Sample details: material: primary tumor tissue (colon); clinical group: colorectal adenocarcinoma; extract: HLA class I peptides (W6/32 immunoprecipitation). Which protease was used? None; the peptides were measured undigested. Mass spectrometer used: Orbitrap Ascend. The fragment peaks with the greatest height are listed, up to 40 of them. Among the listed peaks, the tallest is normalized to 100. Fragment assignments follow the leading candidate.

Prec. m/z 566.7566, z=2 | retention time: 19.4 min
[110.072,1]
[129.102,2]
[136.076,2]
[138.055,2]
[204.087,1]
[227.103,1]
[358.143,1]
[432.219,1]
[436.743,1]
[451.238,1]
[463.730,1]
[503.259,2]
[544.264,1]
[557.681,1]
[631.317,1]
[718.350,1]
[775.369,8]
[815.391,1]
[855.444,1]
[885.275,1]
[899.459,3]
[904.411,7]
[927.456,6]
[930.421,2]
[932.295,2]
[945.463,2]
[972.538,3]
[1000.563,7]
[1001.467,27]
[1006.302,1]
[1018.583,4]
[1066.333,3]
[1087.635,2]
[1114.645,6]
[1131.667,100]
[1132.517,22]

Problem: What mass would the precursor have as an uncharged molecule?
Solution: Taking the proton mass 1.00728 off the m/z and then multiplying by 2 gives 1131.499 Da.

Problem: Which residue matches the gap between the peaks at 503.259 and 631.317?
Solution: The difference is 128.058, which corresponds to glutamine (Q), residue mass 128.059.

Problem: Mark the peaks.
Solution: 358.143 is b3, 432.219 is y4, 503.259 is y5, 631.317 is y6, 718.350 is y7, 775.369 is y8, 904.411 is y9, 1001.467 is y10

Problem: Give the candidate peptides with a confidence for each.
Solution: MPEGSQAGREA
ID confidence: 99%

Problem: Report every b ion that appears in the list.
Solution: b3.

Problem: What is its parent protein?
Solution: Transcription termination factor 1 (TTF1, Q15361), residues 236 to 246.

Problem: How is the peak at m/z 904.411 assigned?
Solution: It is y9 at m/z 904.411: the last 9 residues (EGSQAGREA), charge 1+.

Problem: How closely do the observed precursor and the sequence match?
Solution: The theoretical m/z is 566.7562, which gives an error of +0.7 ppm.